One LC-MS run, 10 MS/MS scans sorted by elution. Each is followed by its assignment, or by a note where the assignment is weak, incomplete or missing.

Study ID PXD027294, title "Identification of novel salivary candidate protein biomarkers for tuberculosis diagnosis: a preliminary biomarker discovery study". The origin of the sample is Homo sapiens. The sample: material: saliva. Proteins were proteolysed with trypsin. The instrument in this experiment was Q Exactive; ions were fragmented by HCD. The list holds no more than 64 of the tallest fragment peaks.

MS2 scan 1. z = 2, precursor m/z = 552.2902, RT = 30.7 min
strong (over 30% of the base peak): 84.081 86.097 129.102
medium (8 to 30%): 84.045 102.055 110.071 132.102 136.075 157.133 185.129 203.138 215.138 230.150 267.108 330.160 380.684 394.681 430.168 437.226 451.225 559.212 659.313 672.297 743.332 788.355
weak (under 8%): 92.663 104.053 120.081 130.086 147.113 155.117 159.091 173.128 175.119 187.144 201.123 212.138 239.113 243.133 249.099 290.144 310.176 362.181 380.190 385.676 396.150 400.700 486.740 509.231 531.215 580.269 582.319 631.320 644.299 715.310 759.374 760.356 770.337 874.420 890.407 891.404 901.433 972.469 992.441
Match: TKYEHELAL (99%)
PTMs: none
Bond coverage: 6 of 8
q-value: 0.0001
Protein match: Keratin, type I cytoskeletal 16 (KRT16, P08779)
Organism: Homo sapiens
Matched peaks: 84.045 = immonium E-H2O, 84.081 = immonium K-NH3, 86.097 = immonium L/I, 102.055 = immonium E, 110.071 = immonium H, 132.102 = y1, 136.075 = immonium Y, 185.129 = y2-H2O, 203.138 = y2, 212.138 = b2-H2O, 230.150 = b2, 330.160 = b5^2+, 362.181 = int. HEL-H2O, 380.190 = int. HEL, 385.676 = b6-H2O^2+, 394.681 = b6^2+, 396.150 = int. EHE, 430.168 = int. YEH, 451.225 = b7^2+, 486.740 = b8^2+, 509.231 = int. EHEL, 559.212 = int. YEHE, 582.319 = y5, 631.320 = a5, 659.313 = b5, 760.356 = a6, 770.337 = b6-H2O, 788.355 = b6, 874.420 = y7, 901.433 = b7, 972.469 = b8

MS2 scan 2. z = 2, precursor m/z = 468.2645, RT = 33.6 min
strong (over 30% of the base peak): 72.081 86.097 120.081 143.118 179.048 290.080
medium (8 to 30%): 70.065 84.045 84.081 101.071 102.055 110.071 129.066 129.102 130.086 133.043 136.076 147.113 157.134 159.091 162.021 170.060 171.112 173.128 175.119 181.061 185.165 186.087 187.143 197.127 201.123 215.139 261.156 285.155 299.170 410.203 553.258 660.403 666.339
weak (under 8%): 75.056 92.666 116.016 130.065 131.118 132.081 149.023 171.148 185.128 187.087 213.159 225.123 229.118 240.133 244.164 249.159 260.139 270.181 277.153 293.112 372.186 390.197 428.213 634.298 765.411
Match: GLVLYENK (99%)
PTMs: none
Bond coverage: 6 of 7
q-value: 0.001
Protein match: Protein Niban 2 (NIBAN2, Q96TA1)
Organism: Homo sapiens
Matched peaks: 72.081 = immonium V, 84.045 = immonium E-H2O, 84.081 = immonium K-NH3, 86.097 = immonium L/I, 102.055 = immonium E, 129.102 = y1-H2O, 130.086 = y1-NH3, 136.076 = immonium Y, 143.118 = a2, 147.113 = y1, 171.112 = b2, 261.156 = y2, 270.181 = b3, 372.186 = y3-H2O, 390.197 = y3, 553.258 = y4, 666.339 = y5, 765.411 = y6

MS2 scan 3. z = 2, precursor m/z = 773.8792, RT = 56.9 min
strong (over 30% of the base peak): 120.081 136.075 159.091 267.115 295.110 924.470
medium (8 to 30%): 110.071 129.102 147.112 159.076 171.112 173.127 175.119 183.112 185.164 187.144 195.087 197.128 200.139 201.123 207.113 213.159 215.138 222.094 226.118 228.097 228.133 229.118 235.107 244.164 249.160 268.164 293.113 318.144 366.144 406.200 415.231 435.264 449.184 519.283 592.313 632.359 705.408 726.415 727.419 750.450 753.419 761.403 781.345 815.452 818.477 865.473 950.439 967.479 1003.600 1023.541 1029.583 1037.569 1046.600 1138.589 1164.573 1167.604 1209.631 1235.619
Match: no peptide assigned

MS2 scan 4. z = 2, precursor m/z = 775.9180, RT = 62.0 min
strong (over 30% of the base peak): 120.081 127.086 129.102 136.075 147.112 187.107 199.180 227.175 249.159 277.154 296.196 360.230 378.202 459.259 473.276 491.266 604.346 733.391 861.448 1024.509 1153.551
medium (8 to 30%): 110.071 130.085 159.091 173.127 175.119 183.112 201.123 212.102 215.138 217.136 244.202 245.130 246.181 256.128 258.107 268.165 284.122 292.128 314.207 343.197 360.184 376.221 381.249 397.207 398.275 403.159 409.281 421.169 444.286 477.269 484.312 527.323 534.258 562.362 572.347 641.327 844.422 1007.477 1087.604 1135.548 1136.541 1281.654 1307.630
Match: LLK[Carbamyl]EYQELMNVK (80%) / [Carbamyl]-LLKEYQELMNVK (10%)
Same sequence; the site is what is uncertain.
Matched peaks (first sequence): 129.102 = y1-H2O, 130.085 = y1-NH3, 136.075 = immonium Y, 147.112 = y1, 199.180 = a2, 217.136 = int. LM-CO, 227.175 = b2, 245.130 = int. LM, 246.181 = y2, 258.107 = int. QE, 292.128 = int. YQ, 343.197 = y3-NH3, 381.249 = b3-NH3, 398.275 = b3, 403.159 = int. EYQ-H2O, 421.169 = int. EYQ, 491.266 = y4, 527.323 = b4, 534.258 = int. YQEL, 604.346 = y5, 733.391 = y6, 844.422 = y7-NH3, 861.448 = y7, 1007.477 = y8-NH3, 1024.509 = y8, 1135.548 = y9-H2O, 1153.551 = y9, 1307.630 = y10-NH3

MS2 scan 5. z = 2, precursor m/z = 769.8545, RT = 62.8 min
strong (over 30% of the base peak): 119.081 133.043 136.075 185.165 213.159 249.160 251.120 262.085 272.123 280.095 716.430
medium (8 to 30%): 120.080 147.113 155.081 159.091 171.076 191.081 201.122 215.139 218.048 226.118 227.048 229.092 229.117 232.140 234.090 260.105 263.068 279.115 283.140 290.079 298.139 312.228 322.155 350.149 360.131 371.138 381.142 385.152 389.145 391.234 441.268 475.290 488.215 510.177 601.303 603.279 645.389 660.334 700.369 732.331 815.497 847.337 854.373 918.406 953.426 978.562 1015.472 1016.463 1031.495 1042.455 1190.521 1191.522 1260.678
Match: LVVEC[Carbamidomethyl]VMNNVTC[Carbamidomethyl]T (99%)
PTMs: carbamidomethylation on C5 and carbamidomethylation on C12
Bond coverage: 7 of 12
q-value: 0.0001
Protein match: Fatty acid-binding protein 5 (FABP5, Q01469)
Organism: Homo sapiens
Matched peaks: 133.043 = immonium C(cam), 185.165 = a2, 213.159 = b2, 262.085 = y2-H2O, 280.095 = y2, 312.228 = b3, 360.131 = int. MNN, 371.138 = int. VEC[Carbamidomethyl]-H2O, 381.142 = y3, 389.145 = int. VEC[Carbamidomethyl], 441.268 = b4, 488.215 = int. VVEC[Carbamidomethyl], 601.303 = b5, 700.369 = b6

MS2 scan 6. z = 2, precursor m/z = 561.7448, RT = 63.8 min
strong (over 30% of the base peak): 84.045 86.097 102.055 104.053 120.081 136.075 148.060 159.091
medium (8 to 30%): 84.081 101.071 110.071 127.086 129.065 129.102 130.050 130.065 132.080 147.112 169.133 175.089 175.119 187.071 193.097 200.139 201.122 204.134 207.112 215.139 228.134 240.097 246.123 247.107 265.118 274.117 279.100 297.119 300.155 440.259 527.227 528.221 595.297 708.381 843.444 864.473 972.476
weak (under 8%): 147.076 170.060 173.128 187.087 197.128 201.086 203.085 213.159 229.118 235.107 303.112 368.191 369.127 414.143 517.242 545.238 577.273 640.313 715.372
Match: EGMNIVEAME (70%)
Matched peaks: 84.045 = immonium E-H2O, 86.097 = immonium L/I, 102.055 = a1, 104.053 = immonium M, 130.050 = y1-H2O, 148.060 = y1, 187.071 = b2, 279.100 = y2, 300.155 = int. VEA, 303.112 = int. GMN, 414.143 = b4-H2O, 517.242 = a5, 527.227 = b5-H2O, 528.221 = b5-NH3, 545.238 = b5

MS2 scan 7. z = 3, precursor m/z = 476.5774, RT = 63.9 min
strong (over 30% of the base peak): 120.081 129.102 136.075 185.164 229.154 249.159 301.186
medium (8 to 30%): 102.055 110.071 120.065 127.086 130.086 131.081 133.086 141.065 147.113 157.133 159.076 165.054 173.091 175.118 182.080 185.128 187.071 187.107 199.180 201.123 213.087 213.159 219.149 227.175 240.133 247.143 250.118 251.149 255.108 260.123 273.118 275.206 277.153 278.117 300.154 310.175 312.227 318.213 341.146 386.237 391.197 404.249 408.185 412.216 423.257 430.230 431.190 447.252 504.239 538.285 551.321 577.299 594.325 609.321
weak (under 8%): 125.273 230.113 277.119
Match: GTNYLADVFEK[Carbamyl]K (85%)
PTMs: carbamylation on K11
Bond coverage: 6 of 11
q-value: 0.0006
Protein match: Protein S100-A7 (S100A7, P31151)
Organism: Homo sapiens
Matched peaks: 102.055 = immonium E, 120.081 = immonium F, 129.102 = y1-H2O, 130.086 = y1-NH3, 131.081 = a2, 136.075 = immonium Y, 141.065 = b2-H2O, 147.113 = y1, 159.076 = b2, 255.108 = b3-H2O, 273.118 = b3, 300.154 = int. LAD, 301.186 = y2-NH3, 318.213 = y2, 391.197 = int. NYL, 430.230 = y3-NH3, 447.252 = y3, 577.299 = y4-NH3, 594.325 = y4

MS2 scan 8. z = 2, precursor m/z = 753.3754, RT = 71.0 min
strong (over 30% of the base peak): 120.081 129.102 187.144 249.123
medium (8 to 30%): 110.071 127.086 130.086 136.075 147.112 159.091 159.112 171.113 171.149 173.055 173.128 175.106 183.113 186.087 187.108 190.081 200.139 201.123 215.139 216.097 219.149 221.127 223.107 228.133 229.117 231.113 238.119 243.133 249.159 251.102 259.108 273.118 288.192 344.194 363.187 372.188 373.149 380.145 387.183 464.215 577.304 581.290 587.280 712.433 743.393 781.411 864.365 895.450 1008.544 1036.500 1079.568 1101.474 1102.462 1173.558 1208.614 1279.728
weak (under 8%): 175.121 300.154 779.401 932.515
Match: SQGVFQC[Carbamidomethyl]GPASVIGV (85%)
PTMs: carbamidomethylation on C7
Bond coverage: 6 of 14
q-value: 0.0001
Protein match: Protein-glutamine gamma-glutamyltransferase E (TGM3, Q08188)
Organism: Homo sapiens
Matched peaks: 120.081 = immonium F, 175.106 = y2, 216.097 = b2, 273.118 = b3, 288.192 = y3, 344.194 = a4, 372.188 = b4, 864.365 = b8, 1101.474 = b11-H2O, 1102.462 = b11-NH3

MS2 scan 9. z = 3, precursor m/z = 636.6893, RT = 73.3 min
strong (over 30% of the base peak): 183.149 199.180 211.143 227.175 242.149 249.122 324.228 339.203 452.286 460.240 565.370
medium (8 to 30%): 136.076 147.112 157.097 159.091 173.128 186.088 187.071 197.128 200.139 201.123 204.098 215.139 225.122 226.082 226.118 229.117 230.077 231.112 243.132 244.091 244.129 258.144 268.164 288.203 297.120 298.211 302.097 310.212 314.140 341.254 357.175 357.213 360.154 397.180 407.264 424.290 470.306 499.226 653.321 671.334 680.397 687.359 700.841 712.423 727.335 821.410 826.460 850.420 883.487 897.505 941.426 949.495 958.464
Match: IIAATIENAQPILQIDNA (90%)
PTMs: none
Bond coverage: 7 of 17
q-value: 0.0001
Protein match: Keratin, type I cytoskeletal 16 (KRT16, P08779)
Organism: Homo sapiens
Matched peaks: 186.088 = y2-H2O, 187.071 = y2-NH3, 199.180 = a2, 204.098 = y2, 226.118 = int. AAT-H2O, 227.175 = b2, 244.129 = int. AAT, 298.211 = b3, 302.097 = y3-NH3, 324.228 = int. PIL, 339.203 = int. QPI, 357.175 = int. IEN, 357.213 = int. IAAT, 452.286 = b5-H2O, 565.370 = b6-H2O, 680.397 = int. PILQID, 712.423 = b7, 826.460 = b8, 883.487 = y8, 897.505 = b9

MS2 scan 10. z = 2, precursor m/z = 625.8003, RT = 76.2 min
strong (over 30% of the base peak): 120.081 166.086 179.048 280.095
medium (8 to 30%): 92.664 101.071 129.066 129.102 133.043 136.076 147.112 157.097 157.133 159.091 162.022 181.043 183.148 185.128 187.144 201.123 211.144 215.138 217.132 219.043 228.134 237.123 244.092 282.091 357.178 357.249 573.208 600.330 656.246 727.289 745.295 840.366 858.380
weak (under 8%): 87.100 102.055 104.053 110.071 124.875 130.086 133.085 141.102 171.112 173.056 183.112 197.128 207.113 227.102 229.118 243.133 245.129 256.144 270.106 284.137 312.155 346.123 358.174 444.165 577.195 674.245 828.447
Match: APWC[Carbamidomethyl]ETIVGAF (70%)
Matched peaks: 102.055 = immonium E, 120.081 = immonium F, 133.043 = immonium C(cam), 141.102 = a2, 159.091 = immonium W, 166.086 = y1, 228.134 = int. VGA, 237.123 = y2, 727.289 = b6-H2O, 745.295 = b6, 840.366 = b7-H2O, 858.380 = b7